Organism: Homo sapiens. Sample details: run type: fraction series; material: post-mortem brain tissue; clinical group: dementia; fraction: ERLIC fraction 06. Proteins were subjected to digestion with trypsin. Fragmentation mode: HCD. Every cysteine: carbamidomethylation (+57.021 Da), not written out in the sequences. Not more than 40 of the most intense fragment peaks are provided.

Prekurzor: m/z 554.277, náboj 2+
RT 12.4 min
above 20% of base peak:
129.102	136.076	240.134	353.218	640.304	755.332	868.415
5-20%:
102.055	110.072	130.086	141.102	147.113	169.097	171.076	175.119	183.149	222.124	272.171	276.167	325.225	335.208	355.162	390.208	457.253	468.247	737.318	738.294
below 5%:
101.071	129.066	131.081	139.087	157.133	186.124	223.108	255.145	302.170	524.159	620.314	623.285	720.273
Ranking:
  (pyro)-QKIDSYNTR (0.99)
PTMs: cyclisation to pyroglutamate on the N-terminus; Chemical formula: C47H74N14O17; Monoisotopic mass: 1106.5356 Da; Neutral mass: 1106.539 Da
Fragment matches: 175.119 y1; 276.167 y2; 390.208 y3; 640.304 y5; 755.332 y6; 868.415 y7; 240.134 b2; 353.218 b3; 468.247 b4; 737.318 y6-H2O; 222.124 b2-H2O; 223.108 b2-NH3; 335.208 b3-H2O; 325.225 a3; 101.071 imm(Q); 136.076 imm(Y)